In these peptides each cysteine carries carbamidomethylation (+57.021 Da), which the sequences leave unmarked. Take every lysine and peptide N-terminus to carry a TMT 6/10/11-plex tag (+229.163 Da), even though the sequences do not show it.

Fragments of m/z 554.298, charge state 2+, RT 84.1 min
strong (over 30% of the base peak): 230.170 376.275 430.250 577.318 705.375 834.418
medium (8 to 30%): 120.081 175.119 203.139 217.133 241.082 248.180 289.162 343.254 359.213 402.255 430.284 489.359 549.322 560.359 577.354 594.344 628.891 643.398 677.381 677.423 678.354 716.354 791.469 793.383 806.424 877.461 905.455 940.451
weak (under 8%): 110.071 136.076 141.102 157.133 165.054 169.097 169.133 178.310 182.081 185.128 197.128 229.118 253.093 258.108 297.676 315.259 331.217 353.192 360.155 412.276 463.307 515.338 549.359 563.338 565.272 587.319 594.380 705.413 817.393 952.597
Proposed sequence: EAFQEALA [98%]
Chemical formula: C47[13C]4H79N10[15N]O16 | Monoisotopic mass: 1106.5811 Da | Explained intensity: 54% | Bond coverage: 6 of 7 | Species: Mus musculus | Cleavage: one end was not made by the enzyme | Stretches of unproven order: L7-A8
Fragment annotation:
y2: 203.14
b1: 359.21
b2: 430.25
b3: 577.32
b4: 705.38
b5: 834.42
b6: 905.46
y2-H2O: 185.13
b5-NH3: 817.39
a1: 331.22
a2: 402.26
a3: 549.32
a4: 677.38
a5: 806.42
a6: 877.46
QE internal: 258.11
imm F: 120.08
intact tag: 230.17

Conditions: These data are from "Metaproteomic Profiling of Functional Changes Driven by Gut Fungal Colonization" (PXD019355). The sample was sourced from Mus musculus. Sample conditions: material: jejunal tissue. Protease for the digest: trypsin. Instrument = Orbitrap Fusion Lumos; fragmentation = HCD.